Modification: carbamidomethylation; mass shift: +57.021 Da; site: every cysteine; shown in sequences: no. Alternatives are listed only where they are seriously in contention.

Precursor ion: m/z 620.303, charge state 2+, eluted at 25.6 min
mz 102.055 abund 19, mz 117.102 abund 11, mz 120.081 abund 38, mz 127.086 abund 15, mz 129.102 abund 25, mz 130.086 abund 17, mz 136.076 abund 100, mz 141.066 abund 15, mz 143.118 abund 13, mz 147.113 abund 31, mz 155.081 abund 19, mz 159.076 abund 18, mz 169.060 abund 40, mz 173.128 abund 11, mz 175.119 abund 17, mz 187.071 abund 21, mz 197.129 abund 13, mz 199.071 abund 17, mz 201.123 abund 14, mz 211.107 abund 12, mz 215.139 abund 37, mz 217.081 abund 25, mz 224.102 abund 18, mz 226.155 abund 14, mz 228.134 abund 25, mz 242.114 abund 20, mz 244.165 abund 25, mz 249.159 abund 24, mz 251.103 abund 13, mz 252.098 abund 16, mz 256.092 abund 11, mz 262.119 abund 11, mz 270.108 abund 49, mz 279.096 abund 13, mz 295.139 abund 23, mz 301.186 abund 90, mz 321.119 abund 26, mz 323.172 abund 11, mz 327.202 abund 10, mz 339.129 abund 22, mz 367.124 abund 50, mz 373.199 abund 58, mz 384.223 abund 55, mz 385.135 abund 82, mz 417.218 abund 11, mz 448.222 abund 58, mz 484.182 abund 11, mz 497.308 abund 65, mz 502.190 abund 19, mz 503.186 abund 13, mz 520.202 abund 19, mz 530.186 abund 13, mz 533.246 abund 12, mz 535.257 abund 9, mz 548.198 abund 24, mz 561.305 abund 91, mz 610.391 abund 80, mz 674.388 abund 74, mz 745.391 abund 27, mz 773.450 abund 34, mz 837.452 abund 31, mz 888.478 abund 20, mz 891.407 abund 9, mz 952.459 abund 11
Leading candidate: EGTDYLIM[Oxidation]GPK (probable)
Formula: C54H86N12O19S
Monoisotopic mass: 1238.5853 Da
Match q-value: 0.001
Protein: Venom factor isoform X1 (LOC106592053, A0ABM3DZ83)
Species: Salmo salar
Precursor neutral mass: 1238.591 Da
Stretches of unproven order: E1-G2, T3-D4
Assignments: 147.113 is y1; 244.165 is y2; 301.186 is y3; 448.222 is y4; 561.305 is y5; 674.388 is y6; 837.452 is y7; 187.071 is b2; 129.102 is y1-H2O; 130.086 is y1-NH3; 226.155 is y2-H2O; 384.223 is y4-CH4SO; 497.308 is y5-CH4SO; 610.391 is y6-CH4SO; 773.450 is y7-CH4SO; 888.478 is y8-CH4SO; 169.060 is b2-H2O; 270.108 is b3-H2O; 385.135 is b4-H2O; 548.198 is b5-H2O; 102.055 is a1; 159.076 is a2; 127.086 is internal GP-CO; 155.081 is internal GP; 199.071 is internal TD-H2O; 217.081 is internal TD; 251.103 is internal DY-CO; 279.096 is internal DY; 136.076 is Y immonium

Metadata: The sample was sourced from Salmo salar. Naive Atlantic salmon were challenged with the amoeba Paramoeba perurans, the cause of amoebic gill disease, and gill and serum were sampled from unchallenged controls and at 2, 3, 4, 7, 9, 11 and 14 days post-inoculation (four fish per timepoint). Label-free proteomics compared each timepoint with naive controls to characterise the early host immune response. This deposit holds serum runs only. Protease: trypsin. The mass spectrometer used was Q Exactive, with HCD as the fragmentation method.